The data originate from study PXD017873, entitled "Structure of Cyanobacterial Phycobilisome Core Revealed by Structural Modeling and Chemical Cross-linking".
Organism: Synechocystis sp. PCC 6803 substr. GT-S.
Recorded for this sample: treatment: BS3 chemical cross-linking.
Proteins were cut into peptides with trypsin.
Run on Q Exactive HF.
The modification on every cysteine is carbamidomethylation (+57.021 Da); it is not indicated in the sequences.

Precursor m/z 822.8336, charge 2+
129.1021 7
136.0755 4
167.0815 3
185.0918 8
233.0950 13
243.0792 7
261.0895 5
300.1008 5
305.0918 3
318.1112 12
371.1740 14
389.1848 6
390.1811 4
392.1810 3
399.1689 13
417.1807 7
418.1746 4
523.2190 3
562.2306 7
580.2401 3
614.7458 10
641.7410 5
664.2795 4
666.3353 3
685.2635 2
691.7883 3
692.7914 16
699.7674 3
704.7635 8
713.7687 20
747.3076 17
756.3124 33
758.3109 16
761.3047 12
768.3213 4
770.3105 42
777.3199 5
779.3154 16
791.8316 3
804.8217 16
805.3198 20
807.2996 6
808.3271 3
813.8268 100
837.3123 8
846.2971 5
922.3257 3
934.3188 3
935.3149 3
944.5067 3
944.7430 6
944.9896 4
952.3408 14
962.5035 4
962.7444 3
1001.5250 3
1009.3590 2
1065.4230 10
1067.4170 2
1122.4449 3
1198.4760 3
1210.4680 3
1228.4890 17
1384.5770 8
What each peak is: 523.2190 y5; 952.3408 y8; 1065.4230 y9; 1228.4890 y10; 1384.5770 y12; 261.0895 b2; 318.1112 b3; 417.1807 b4; 580.2401 b5; 846.2971 b7; 1009.3590 b8; 1122.4449 b9; 934.3188 y8-18; 1210.4680 y10-18; 243.0792 b2-18; 300.1008 b3-18; 399.1689 b4-18; 562.2306 b5-18; 233.0950 a2; 389.1848 a4; 813.8268 p-18^2; 305.0918 internal CSG; 418.1746 internal ICSG; 136.0755 Imm-Y; 935.3149 y8-18 M+1
Ranking:
* EMGVYLDYICSGLS plus a calcium ion in place of two protons (+37.947 Da), site not determined 90%
Source protein: Allophycocyanin beta chain (apcB, Q01952) | Precursor neutral mass: 1643.653 Da